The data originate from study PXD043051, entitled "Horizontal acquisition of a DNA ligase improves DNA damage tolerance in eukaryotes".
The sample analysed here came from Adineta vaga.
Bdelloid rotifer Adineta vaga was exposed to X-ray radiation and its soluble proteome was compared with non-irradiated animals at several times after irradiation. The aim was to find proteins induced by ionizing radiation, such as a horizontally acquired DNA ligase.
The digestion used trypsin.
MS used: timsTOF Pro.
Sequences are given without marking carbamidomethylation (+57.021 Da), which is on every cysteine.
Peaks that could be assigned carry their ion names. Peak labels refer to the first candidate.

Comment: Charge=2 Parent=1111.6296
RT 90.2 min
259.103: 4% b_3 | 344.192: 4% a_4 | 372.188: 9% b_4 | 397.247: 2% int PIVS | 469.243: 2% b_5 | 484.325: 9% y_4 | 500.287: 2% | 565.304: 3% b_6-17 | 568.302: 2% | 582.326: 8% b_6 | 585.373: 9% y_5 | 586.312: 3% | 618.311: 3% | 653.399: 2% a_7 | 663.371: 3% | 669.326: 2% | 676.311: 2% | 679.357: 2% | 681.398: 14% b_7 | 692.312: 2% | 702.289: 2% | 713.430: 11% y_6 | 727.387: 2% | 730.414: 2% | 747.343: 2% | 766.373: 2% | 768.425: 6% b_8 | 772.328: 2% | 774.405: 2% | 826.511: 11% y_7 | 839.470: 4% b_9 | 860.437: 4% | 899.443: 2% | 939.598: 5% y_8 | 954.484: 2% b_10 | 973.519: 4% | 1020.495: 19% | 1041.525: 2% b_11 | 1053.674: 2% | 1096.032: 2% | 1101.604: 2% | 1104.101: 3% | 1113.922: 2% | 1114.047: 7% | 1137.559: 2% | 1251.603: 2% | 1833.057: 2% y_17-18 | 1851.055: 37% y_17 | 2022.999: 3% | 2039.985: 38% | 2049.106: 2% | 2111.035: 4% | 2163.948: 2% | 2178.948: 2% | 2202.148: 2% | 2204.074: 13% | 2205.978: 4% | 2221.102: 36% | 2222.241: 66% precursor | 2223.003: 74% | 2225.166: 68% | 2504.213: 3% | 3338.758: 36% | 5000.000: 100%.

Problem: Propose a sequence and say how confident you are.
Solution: SGNIPIVSADSELLLQTPVLR (99%)

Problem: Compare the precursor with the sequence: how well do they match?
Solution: The deviation from the calculated m/z of 1111.6232 is +5.8 ppm.

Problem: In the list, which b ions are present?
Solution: b3, b4, b5, b6, b7, b8, b9, b10 and b11.